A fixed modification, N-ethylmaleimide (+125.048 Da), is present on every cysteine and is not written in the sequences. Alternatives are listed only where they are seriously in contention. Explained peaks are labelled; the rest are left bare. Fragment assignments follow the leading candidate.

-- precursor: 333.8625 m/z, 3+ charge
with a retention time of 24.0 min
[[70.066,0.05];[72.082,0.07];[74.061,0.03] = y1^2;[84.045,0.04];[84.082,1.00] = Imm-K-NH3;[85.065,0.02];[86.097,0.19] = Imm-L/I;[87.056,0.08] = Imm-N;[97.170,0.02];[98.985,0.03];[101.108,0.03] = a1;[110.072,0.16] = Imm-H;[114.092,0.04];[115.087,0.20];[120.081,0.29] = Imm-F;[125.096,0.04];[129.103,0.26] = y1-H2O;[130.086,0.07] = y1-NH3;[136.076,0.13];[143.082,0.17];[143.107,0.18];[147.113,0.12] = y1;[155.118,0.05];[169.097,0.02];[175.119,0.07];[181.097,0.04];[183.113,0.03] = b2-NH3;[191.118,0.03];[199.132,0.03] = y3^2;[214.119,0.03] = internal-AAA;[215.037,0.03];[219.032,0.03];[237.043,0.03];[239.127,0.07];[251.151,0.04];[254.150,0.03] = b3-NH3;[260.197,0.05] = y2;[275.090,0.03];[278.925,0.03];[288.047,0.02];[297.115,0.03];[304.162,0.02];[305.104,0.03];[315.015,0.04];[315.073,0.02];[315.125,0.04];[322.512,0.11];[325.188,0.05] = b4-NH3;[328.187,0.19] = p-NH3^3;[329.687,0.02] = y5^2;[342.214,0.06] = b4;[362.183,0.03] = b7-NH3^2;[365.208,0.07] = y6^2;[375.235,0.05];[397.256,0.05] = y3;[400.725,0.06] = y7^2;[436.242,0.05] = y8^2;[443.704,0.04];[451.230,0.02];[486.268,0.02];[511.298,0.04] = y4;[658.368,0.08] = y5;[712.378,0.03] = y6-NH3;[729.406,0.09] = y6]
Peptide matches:
- KAAAFNHLK - 0.99
Mods: none
Molecular formula: C46H74N14O11
Theoretical neutral mass: 998.5661 Da
Mass error: -0.5 ppm
Bond coverage: 8 of 8
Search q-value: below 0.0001
Protein match: HMG-coA reductase degradation 3, isoform A (Hrd3, Q9V415)
Position in protein: 175-183
Taxon: Drosophila melanogaster
Observed mass: 998.566 Da
Order not fixed by the main ion series: none

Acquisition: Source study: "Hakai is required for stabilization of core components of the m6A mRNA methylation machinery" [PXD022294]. Sample: Drosophila melanogaster. Recorded for this sample: strain: S2R+; material: cells; genotype: control knockdown (lacZ dsRNA). The digesting enzyme was trypsin. Instrument: Q Exactive Plus (fragmentation by HCD).